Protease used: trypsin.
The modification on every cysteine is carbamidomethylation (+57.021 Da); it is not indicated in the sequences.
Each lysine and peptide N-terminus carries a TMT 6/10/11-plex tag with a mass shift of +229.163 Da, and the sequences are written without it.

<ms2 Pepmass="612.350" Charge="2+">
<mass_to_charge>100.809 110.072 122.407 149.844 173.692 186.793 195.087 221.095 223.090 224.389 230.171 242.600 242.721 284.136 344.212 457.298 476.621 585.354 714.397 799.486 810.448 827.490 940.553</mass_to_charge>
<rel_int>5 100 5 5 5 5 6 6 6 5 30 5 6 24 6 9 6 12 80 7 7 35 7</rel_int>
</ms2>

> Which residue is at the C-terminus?
Alanine, A.

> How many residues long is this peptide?
The peptide has 9 residues.

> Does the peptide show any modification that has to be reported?
The answer is no.

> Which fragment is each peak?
{"y3+ +HGA": 284.136, "b1+ +N": 344.212, "b2+ +L": 457.298, "b3+ +Q": 585.354, "b4+ +E": 714.397, "b5+ +I": 827.490, "b6+ +L": 940.553, "b5-NH3+": 810.448, "a5+": 799.486, "internal HG": 195.087, "imm(H)": 110.072, "intact tag": 230.171}

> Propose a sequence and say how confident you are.
NLQEILHGA 0.99

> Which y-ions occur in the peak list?
y3.

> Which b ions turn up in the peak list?
b1, b2, b3, b4, b5 and b6.